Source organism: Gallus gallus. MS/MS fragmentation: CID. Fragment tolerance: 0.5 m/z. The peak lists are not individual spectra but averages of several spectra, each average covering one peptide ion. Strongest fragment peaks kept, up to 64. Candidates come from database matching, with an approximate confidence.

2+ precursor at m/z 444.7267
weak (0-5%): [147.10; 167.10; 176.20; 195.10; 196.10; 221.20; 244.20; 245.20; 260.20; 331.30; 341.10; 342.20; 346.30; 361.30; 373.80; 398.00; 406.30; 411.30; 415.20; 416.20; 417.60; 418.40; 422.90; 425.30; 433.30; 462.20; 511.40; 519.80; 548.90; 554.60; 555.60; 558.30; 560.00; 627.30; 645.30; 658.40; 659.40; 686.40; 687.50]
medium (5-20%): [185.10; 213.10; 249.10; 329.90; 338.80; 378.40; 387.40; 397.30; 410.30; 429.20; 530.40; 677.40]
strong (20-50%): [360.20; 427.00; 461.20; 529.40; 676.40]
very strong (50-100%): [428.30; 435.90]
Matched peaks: 244.20 (y2 +PK) | 331.30 (y3 +S) | 428.30 (y4 +P) | 529.40 (y5 +T) | 676.40 (y6 +F) | 338.80 (y6^2+) | 387.40 (y7^2+ +P) | 213.10 (b2 +DP) | 360.20 (b3 +F) | 461.20 (b4 +T) | 645.30 (b6 +PS) | 410.30 (y4-18) | 658.40 (y6-18) | 329.90 (y6-18^2+) | 378.40 (y7-18^2+) | 195.10 (b2-18) | 342.20 (b3-18) | 185.10 (a2) | 433.30 (a4) | 435.90 (prec-18^2+) | 361.30 (b3 isotope) | 429.20 (y4 isotope) | 462.20 (b4 isotope) | 530.40 (y5 isotope) | 677.40 (y6 isotope)
What it could be:
* DPFTPSPK, probability 99%
Modifications: none
Backbone bonds with an ion: 6 of 7
Order taken from the database: P7-K8